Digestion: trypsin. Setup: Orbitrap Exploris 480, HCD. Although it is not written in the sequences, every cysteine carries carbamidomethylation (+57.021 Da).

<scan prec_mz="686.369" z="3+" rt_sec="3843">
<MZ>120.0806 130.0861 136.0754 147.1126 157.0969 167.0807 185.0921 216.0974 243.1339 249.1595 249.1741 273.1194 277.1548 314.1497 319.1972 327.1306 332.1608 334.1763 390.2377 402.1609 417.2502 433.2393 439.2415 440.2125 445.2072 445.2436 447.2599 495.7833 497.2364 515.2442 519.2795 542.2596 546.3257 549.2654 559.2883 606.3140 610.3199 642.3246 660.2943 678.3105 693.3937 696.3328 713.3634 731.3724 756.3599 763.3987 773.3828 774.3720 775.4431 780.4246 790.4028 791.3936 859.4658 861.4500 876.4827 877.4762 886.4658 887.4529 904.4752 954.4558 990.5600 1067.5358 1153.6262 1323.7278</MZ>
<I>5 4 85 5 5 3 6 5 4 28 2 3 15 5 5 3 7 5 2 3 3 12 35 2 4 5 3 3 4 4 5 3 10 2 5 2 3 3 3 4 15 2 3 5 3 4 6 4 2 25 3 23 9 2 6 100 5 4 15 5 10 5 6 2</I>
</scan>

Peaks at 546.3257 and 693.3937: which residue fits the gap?
The interval measures 147.0680 and matches phenylalanine (F), residue mass 147.0684.

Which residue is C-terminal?
Lysine, written K.

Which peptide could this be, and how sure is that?
YIIESQGLYLPSFLNTAK - very strong

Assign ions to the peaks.
877.48 is y8; 136.08 is imm(Y); 439.24 is y8^2; 249.16 is a2; 780.42 is y7; 791.39 is b7; 693.39 is y6; 904.48 is b8; 277.15 is b2; 433.24 is y4; 990.56 is y9; 546.33 is y5; 859.47 is y8-H2O; 332.16 is internal-PSF; 1153.63 is y10; 876.48 is a8; 185.09 is internal-PS; 773.38 is b7-H2O; 314.15 is internal-PSF-H2O; 334.18 is internal-GLY; 216.10 is internal-SQ; 445.24 is internal-LPSF; 1067.54 is b9; 120.08 is imm(F); 559.29 is internal-PSFLN; 519.28 is b4; 147.11 is y1; 886.47 is b8-H2O; 157.10 is internal-PS-CO; 319.20 is y3; 774.37 is b7-NH3; 763.40 is y7-NH3; 130.09 is y1-NH3; 243.13 is internal-IE; 887.45 is b8-NH3; 273.12 is internal-SQG; 402.16 is internal-ESQG; 495.78 is y9^2; 167.08 is internal-PS-H2O; 447.26 is internal-GLYL; 606.31 is b5; 390.24 is b3; 1323.73 is y12